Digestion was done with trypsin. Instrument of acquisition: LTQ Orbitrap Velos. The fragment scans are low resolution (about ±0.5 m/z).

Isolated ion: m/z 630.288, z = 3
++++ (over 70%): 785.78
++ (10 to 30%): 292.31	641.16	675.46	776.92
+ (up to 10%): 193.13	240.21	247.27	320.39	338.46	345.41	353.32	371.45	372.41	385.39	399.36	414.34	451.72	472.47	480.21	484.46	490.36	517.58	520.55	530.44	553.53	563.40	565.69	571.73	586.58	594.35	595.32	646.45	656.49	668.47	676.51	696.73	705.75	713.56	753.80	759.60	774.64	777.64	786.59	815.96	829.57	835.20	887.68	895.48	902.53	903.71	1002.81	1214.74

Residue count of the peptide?
18 residues.

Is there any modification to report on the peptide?
Yep: carbamidomethylation on the N-terminus and carbamidomethylation on C3.

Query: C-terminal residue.
The residue is lysine (K).

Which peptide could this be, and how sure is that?
* [Carbamidomethyl]-YVC[Carbamidomethyl]EGPSHGGLPGASSEK	fairly confident

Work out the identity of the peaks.
  193.13 a1
  292.31 a2
  451.72 y10++
  480.21 b3
  520.55 y11++
  641.16 y14++
  675.46 y7
  676.51 y7 isotope
  785.78 y16++
  835.20 y17++
  902.53 y10
  903.71 y10 isotope

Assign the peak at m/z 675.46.
For m/z 675.46, the assignment is y7: the last 7 residues (PGASSEK), charge 1+.